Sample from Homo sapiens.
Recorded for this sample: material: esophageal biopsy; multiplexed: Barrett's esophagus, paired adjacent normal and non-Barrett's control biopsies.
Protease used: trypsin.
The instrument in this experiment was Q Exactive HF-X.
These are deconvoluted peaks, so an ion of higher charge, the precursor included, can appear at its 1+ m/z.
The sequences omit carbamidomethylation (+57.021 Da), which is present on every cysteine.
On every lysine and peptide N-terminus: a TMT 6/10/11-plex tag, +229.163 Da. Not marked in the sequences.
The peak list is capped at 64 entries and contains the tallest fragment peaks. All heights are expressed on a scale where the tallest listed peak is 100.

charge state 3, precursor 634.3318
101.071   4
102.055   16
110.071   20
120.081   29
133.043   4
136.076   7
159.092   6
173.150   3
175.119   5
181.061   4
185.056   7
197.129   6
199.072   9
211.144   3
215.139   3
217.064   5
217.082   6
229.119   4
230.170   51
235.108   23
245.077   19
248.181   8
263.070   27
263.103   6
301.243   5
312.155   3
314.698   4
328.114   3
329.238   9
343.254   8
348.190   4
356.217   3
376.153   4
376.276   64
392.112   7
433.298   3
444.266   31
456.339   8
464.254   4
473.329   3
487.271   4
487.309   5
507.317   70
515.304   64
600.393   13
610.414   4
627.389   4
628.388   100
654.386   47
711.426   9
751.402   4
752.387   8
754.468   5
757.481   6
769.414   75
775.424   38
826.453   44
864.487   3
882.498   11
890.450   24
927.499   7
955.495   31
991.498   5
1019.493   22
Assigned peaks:
376.28: y1 +K
507.32: y2 +M
654.39: y3 +F
769.41: y4 +N(deam)
882.50: y5 +I
329.24: b1 +V
444.27: b2 +D
515.30: b3 +A
628.39: b4 +L
775.42: b5 +M(ox)
890.45: b6 +D
1019.49: b7 +E
751.40: y4-H2O
752.39: y4-NH3
711.43: b5-CH4SO
826.45: b6-CH4SO
955.50: b7-CH4SO
301.24: a1
487.31: a3
600.39: a4
991.50: a7
217.08: int. DE-CO
229.12: int. IN(deam)
235.11: int. N(deam)F-CO
245.08: int. DE
263.07: int. M(ox)D
263.10: int. N(deam)F
376.15: int. LM(ox)D
392.11: int. M(ox)DE
102.06: immonium E
120.08: immonium F
230.17: intact tag
Proposed peptide: VDALM(ox)DEIN(deam)FMK (confidence 99%)
Calculated mass: 1899.9728 Da; Mass error: +0.4 ppm; Intensity explained: 84%; Cleavages seen: 11 of 11; Protein: Keratin, type II cytoskeletal 5 (KRT5, P13647); Location: 293-304; Protein's organism: Homo sapiens; Measured neutral mass: 1899.974 Da